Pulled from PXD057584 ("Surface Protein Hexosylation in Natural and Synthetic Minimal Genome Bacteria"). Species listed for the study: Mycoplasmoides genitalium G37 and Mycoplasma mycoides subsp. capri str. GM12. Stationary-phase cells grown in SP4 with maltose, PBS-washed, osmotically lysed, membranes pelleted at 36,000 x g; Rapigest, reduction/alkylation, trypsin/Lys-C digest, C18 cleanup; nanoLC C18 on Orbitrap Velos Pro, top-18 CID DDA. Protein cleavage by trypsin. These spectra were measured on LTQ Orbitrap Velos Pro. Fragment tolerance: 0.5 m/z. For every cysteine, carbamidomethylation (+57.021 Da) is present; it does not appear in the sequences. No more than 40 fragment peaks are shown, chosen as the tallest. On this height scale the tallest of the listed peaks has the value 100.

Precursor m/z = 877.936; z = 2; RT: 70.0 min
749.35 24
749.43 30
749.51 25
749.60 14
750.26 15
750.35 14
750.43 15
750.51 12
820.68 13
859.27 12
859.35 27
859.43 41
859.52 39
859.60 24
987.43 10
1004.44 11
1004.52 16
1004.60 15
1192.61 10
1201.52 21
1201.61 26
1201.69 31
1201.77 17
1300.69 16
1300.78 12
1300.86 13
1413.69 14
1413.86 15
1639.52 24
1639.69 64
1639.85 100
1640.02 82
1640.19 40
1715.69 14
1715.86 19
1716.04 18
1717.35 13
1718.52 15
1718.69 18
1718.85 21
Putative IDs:
#1 DPEIVGQEHYDIALR (confidence 0.40)
Annotation: 1639.85 (y_14), 1201.69 (y_10), 1300.69 (y_11), 1413.86 (y_12), 820.68 (y_14^2+), 987.43 (b_9-18)